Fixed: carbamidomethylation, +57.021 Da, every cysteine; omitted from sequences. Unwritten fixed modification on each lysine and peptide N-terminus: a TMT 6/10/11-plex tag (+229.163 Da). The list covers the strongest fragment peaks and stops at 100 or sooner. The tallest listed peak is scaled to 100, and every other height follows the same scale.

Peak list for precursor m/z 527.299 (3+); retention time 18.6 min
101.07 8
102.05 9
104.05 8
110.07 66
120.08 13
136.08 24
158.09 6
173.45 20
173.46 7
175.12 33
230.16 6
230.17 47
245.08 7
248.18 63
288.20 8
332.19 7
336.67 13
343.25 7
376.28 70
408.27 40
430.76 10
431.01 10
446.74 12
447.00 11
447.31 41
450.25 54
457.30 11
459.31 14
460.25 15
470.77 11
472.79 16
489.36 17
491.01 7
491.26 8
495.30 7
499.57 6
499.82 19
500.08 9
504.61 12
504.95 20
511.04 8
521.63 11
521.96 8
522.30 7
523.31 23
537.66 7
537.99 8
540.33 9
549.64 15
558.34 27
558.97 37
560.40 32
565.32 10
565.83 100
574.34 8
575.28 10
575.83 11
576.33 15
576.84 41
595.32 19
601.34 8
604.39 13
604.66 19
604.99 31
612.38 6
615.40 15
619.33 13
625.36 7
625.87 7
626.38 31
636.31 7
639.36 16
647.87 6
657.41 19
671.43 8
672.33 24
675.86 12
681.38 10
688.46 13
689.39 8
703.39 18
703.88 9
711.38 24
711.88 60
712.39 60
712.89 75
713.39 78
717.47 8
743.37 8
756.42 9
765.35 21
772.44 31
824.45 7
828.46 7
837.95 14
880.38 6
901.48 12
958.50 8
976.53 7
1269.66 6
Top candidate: LKDEADFQR (confidence 99%)
Chemical formula: C64[13C]8H116N16[15N]2O21 | Theoretical neutral mass: 1578.8772 Da | Intensity explained: 22% | Bond coverage: 7 of 8 | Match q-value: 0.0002 | Residues whose order the peaks leave open: A5-D6
Peak labels: 101.07 -> imm(Q); 102.05 -> imm(E); 120.08 -> imm(F); 158.09 -> y1-NH3; 175.12 -> y1; 230.17 -> whole tag; 343.25 -> b1; 408.27 -> b3^2; 450.25 -> y3; 472.79 -> b4^2; 565.83 -> b6^2; 619.33 -> y8^2; 636.31 -> y5; 639.36 -> b7^2; 703.39 -> b8^2; 765.35 -> y6; 880.38 -> y7
Probable second peptide in the scan: NLTVDEGTM[Oxidation]K [z=3] - 376.28 -> y1; 457.30 -> b2; 523.31 -> y2; 558.34 -> b3; 657.41 -> b4; 681.38 -> y4; 772.44 -> b5; 901.48 -> b6; 958.50 -> b7

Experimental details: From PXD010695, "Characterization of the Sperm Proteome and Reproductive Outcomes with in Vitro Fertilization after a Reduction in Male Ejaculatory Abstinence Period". Organism(s): Homo sapiens. The sample: material: sperm from semen; clinical group: normal. enzyme=trypsin. Fragmentation was carried out by HCD, with Orbitrap Fusion as the instrument.